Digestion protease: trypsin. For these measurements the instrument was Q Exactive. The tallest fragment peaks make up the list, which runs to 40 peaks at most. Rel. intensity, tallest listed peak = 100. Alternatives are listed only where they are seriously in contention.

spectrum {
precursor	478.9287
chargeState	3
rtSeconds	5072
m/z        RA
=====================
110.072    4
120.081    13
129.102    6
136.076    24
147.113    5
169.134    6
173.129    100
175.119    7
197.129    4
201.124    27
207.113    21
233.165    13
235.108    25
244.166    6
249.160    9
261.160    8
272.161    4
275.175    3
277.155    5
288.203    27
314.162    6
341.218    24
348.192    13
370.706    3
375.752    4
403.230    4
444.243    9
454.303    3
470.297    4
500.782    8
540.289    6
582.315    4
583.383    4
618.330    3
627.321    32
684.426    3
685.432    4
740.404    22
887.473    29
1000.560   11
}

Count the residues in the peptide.
The peptide is 12 residues long.

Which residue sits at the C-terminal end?
R, that is, arginine.

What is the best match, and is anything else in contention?
1. SLAYLFISHDLR, almost certain, 99%

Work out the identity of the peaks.
m/z 110.07: imm H
m/z 120.08: imm F
m/z 136.08: imm Y
m/z 173.13: a2
m/z 175.12: y1
m/z 201.12: b2
m/z 207.11: int(AY-CO)
m/z 233.17: int(LF-CO)
m/z 235.11: int(AY)
m/z 244.17: a3
m/z 249.16: int(YL-CO)
m/z 261.16: int(LF)
m/z 272.16: b3
m/z 277.16: int(YL)
m/z 288.20: y2
m/z 314.16: y5++
m/z 348.19: int(LAY)
m/z 370.71: y6++
m/z 403.23: y3
m/z 444.24: y7++
m/z 500.78: y8++
m/z 540.29: y4
m/z 582.32: y9++
m/z 627.32: y5
m/z 740.40: y6
m/z 887.47: y7
m/z 1000.56: y8

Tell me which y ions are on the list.
y1, y2, y3, y4, y5, y6, y7, y8 and y9.